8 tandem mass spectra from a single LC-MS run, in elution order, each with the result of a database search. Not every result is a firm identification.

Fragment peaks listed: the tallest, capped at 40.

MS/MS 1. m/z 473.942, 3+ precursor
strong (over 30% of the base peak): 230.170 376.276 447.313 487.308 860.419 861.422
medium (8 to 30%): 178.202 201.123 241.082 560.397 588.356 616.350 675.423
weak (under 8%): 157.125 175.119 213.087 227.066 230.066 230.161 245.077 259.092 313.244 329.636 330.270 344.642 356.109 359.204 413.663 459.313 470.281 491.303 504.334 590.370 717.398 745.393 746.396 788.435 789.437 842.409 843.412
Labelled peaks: y1 (376.276), y2 (447.313), y3 (560.397), y4 (675.423), b2 (487.308), b3 (616.350), b4 (745.393), b5 (860.419), b2-NH3 (470.281), b5-H2O (842.409), a1 (330.270), a2 (459.313), a3 (588.356), a4 (717.398), ED-H2O internal (227.066), EE-H2O internal (241.082), ED internal (245.077), EE internal (259.092), intact tag (230.170)
Possible peptides:
#1 K[TMT6plex]EEEDLAK[TMT6plex] (90%)
Formula: C56[13C]8H108N12[15N]2O21 | Calculated mass: 1418.8023 Da | Protein's organism: Mus musculus | Observed mass: 1418.804 Da | Residues whose order the peaks leave open: K1-E2

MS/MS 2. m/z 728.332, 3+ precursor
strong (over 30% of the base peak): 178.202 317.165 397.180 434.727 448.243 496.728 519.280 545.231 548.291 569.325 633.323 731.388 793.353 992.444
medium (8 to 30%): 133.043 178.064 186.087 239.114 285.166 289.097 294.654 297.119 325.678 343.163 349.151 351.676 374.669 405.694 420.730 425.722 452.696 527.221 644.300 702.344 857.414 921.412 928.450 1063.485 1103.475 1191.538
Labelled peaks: y6 (545.231), y7 (644.300), y10++ (496.728), b2 (448.243), b3 (519.280), b4 (633.323), b5 (793.353), b6 (921.412), b7 (992.444), b8 (1063.485), b9 (1191.538), y6-H2O (527.221), y11-NH3 (1103.475), b4-CH4SO (569.325), b6-CH4SO (857.414), b7-CH4SO (928.450), AN internal (186.087), HT internal (239.114), C[Carbamidomethyl]Q internal (289.097), GQY internal (349.151), imm. C(cam) (133.043)
Possible peptides:
#1 [TMT6plex]-AM[Oxidation]ANC[Carbamidomethyl]QAAQGQYVHTGSSG (99%)
Formula: C85[13C]4H140N27[15N]O32S2 | Calculated mass: 2181.9734 Da | Protein's organism: Mus musculus | Observed mass: 2181.974 Da | Residues whose order the peaks leave open: A1-M2, G10-Y12, H14-G19

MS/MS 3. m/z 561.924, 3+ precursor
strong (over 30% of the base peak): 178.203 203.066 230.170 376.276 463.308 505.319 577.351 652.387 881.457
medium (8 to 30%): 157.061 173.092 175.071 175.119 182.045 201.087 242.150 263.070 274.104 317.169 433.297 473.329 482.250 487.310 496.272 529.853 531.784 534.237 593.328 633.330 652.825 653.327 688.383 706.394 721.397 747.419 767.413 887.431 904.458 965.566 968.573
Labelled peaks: y1 (376.276), y2 (463.308), y3 (577.351), y4 (706.394), b2 (203.066), b3 (274.104), y4-H2O (688.383), y6-CH4SO (904.458), a2 (175.071), intact tag (230.170)
Possible peptides:
#1 SDAEAEIDM[Oxidation]ENSK[TMT6plex] (99%)
Formula: C64[13C]4H111N16[15N]O30S | Calculated mass: 1682.7508 Da | Protein's organism: Mus musculus | Observed mass: 1682.750 Da | Residues whose order the peaks leave open: S1-D2, E4-M9

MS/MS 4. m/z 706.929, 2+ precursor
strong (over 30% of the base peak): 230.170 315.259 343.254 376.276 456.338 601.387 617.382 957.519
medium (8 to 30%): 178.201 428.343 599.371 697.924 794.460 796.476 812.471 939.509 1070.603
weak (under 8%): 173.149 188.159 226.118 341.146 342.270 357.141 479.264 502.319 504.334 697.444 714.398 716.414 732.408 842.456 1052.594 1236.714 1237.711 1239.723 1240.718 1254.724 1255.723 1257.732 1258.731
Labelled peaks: y1 (376.276), y2 (504.334), y3 (617.382), y4 (732.408), y6 (957.519), y6++ (479.264), y7 (1070.603), b1 (343.254), b2 (456.338), b5 (796.476), y3-H2O (599.371), y4-H2O (714.398), y5-H2O (842.456), y6-H2O (939.509), y7-H2O (1052.594), a1 (315.259), a2 (428.343), p-H2O++ (697.924), PQ internal (226.118), PQD internal (341.146), QDP[Oxidation] internal (357.141), intact tag (230.170)
Possible peptides:
#1 [TMT6plex]-LLPQDP[Oxidation]QK[TMT6plex] (60%)
#2 [TMT6plex]-LLP[Oxidation]QDPQK[TMT6plex] (10%)
Positional isomers that this scan does not fully resolve.
Observed mass: 1411.843 Da

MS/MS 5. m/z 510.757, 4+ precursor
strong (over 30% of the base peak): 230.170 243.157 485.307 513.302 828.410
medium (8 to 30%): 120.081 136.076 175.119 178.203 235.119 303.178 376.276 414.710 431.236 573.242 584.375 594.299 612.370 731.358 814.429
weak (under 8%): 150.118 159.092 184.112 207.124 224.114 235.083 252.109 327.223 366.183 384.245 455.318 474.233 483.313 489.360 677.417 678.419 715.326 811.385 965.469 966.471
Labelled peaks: y1 (175.119), y3 (303.178), y4 (431.236), y5 (594.299), y6 (731.358), y6++ (366.183), y7 (828.410), y7++ (414.710), y8 (965.469), b1 (327.223), b2 (513.302), b3 (612.370), b5 (814.429), y7-NH3 (811.385), a2 (485.307), a3 (584.375), HP-CO internal (207.124), NH-CO internal (224.114), HP internal (235.119), NH internal (252.109), imm. F (120.081), imm. Y (136.076), imm. W (159.092), intact tag (230.170), y8 iso1 (966.471)
Possible peptides:
#1 [TMT6plex]-PWVSDFNHPHYQAGR (99%)
Formula: C91[13C]4H131N26[15N]O24 | Calculated mass: 2038.9965 Da | Protein's organism: Mus musculus | Observed mass: 2038.999 Da | Residues whose order the peaks leave open: S4-D5, F6-N7, A13-G14

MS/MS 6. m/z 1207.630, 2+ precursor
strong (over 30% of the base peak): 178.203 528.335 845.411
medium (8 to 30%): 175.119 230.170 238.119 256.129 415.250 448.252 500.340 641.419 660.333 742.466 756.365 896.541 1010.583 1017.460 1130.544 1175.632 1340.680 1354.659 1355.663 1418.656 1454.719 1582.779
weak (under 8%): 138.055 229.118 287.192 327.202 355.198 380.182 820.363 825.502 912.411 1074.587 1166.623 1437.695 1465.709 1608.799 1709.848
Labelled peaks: y1 (175.119), y4 (448.252), y6 (660.333), y9 (845.411), y11 (1017.460), y12 (1130.544), y14 (1340.680), y15 (1454.719), b1 (287.192), b2 (415.250), b3 (528.335), b4 (641.419), b5 (742.466), b8 (1074.587), y15-NH3 (1437.695), y17-CH4SO (1608.799), y18-CH4SO (1709.848), b6-CH4SO (825.502), b7-CH4SO (896.541), b8-CH4SO (1010.583), a3 (500.340), p-CH4SO++ (1175.632), intact tag (230.170)
Possible peptides:
#1 [TMT6plex]-GQILTM[Oxidation]ANPIIGN[Deamidated]GGAPDTTAR (99%)
Formula: C99[13C]4H173N28[15N]O35S | Calculated mass: 2413.2474 Da | Protein's organism: Mus musculus | Observed mass: 2413.245 Da | Residues whose order the peaks leave open: M6-A7, P9-I10, G12-N13, G14-A16, P17-D18, T19-A21

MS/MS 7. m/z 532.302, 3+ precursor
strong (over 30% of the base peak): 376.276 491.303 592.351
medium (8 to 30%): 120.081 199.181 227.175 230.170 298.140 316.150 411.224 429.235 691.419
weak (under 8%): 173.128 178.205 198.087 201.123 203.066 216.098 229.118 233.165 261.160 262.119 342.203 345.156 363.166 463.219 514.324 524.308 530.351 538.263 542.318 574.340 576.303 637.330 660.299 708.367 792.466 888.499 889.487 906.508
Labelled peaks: y1 (376.276), y2 (491.303), y3 (592.351), y4 (691.419), y5 (792.466), y6 (906.508), b2 (227.175), b3 (342.203), b4 (429.235), b5 (542.318), y3-H2O (574.340), y6-H2O (888.499), y6-NH3 (889.487), b4-H2O (411.224), b5-H2O (524.308), a2 (199.181), a5 (514.324), SL-CO internal (173.128), NT-H2O internal (198.087), SL internal (201.123), DS internal (203.066), NT internal (216.098), ID internal (229.118), LF-CO internal (233.165), LF internal (261.160), FN internal (262.119), IDS-H2O internal (298.140), IDS internal (316.150), FNT-H2O internal (345.156), FNT internal (363.166), DSLF internal (463.219), imm. F (120.081), intact tag (230.170)
Possible peptides:
#1 IIDSLFNTVTDK[TMT6plex] (99%)
Formula: C69[13C]4H120N15[15N]O23 | Calculated mass: 1593.8817 Da | Protein's organism: Mus musculus | Observed mass: 1593.884 Da | Residues whose order the peaks leave open: none

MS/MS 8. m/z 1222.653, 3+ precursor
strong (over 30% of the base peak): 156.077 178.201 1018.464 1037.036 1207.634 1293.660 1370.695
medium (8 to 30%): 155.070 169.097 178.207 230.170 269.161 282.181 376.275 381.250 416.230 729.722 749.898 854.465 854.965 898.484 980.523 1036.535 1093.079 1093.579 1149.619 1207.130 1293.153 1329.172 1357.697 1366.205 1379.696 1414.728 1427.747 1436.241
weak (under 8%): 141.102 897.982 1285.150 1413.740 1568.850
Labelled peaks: y1 (156.077), y2 (269.161), y3 (416.230), y16++ (854.965), b8 (1018.464), b14++ (854.465), b15++ (897.982), b17++ (1036.535), b18++ (1093.079), b19++ (1149.619), b20++ (1207.130), b22++ (1293.153), b24-NH3++ (1370.695), LPA internal (282.181), PAIV internal (381.250), intact tag (230.170), b15++ iso1 (898.484), b17++ iso1 (1037.036), b18++ iso1 (1093.579), b20++ iso1 (1207.634), b22++ iso1 (1293.660)
Possible peptides:
#1 [TMT6plex]-SSGQENADLRPLPLSYNLLDGDATLPAIVFLH (90%)
Formula: C162[13C]4H262N41[15N]O51 | Calculated mass: 3664.9304 Da | Protein's organism: Mus musculus | Observed mass: 3664.937 Da | Residues whose order the peaks leave open: S1-D8, L9-L14, G21-D22, A23-V29

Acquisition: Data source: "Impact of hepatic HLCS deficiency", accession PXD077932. Biological source: Mus musculus. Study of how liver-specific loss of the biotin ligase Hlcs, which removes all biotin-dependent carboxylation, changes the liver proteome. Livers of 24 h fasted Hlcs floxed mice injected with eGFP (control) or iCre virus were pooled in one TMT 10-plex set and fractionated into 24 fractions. Conditions of this sample: run type: fraction series; material: liver; genotype: Hlcs floxed; time: 24 h fasted; tmt mix: eGFP-injected control and iCre-injected Hlcs liver knockout; fraction: 8. Digested with trypsin. Setup: Orbitrap Fusion Lumos, HCD.